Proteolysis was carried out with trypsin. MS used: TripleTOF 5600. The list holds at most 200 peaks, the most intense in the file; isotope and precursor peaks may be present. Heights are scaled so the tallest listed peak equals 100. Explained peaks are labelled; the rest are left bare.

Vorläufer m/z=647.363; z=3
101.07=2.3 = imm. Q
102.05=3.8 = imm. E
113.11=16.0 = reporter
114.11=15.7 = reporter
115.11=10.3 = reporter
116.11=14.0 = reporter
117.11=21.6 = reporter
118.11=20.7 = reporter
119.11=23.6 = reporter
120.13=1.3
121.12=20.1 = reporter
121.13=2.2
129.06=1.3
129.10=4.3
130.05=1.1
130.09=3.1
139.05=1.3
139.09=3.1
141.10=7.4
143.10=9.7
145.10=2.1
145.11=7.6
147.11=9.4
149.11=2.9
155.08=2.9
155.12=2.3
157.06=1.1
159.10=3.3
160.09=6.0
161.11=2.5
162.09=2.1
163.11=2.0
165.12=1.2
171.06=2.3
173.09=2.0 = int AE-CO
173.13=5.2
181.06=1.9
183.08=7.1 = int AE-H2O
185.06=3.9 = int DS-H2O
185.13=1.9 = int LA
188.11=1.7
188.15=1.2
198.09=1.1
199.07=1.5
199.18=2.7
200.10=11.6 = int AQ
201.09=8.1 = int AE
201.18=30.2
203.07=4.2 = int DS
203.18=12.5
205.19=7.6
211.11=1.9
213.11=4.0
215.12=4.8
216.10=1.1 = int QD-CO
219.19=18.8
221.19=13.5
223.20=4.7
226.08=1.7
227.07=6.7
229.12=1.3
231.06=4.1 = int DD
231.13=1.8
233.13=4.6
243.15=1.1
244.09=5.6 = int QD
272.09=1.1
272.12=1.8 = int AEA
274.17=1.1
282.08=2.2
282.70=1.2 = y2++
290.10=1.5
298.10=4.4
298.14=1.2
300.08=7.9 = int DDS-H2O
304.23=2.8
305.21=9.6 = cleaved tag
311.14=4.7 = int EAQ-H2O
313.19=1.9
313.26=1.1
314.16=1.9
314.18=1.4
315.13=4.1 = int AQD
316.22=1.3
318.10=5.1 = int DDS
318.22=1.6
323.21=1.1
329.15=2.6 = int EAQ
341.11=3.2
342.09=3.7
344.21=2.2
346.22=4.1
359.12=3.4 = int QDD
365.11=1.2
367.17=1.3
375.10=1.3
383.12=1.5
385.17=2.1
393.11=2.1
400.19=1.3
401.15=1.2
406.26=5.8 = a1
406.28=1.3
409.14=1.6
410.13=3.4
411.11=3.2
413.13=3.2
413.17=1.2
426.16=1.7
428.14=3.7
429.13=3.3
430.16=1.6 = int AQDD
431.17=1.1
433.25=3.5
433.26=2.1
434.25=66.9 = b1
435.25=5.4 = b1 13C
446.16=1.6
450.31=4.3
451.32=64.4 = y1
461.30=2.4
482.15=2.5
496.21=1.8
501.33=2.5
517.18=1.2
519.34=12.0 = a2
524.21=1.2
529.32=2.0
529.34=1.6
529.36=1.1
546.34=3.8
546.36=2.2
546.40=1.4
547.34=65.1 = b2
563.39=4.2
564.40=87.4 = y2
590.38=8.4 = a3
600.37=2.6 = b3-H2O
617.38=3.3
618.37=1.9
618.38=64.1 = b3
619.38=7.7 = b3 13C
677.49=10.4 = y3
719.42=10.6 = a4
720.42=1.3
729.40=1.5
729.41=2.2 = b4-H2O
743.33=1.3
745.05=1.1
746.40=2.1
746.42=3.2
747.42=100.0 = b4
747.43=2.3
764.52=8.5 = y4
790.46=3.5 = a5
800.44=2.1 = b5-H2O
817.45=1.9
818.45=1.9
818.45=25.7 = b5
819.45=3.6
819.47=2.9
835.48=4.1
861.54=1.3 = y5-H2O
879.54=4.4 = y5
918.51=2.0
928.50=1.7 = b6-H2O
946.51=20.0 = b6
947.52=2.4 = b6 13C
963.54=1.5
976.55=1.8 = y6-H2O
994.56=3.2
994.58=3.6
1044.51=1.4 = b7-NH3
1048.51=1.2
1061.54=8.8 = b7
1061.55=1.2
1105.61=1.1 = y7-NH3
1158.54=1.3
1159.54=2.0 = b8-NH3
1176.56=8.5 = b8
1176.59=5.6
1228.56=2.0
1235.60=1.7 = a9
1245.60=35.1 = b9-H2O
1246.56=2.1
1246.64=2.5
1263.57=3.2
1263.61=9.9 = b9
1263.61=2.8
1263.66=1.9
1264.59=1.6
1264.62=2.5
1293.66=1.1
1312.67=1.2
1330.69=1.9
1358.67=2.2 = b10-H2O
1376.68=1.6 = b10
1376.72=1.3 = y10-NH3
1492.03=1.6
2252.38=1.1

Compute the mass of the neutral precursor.
1939.067 Da, found by subtracting 1.00728 from the m/z and multiplying the difference by 3.

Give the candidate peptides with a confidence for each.
[+304.2054]-ELAEAQDDSILK[+304.2054] (almost certain)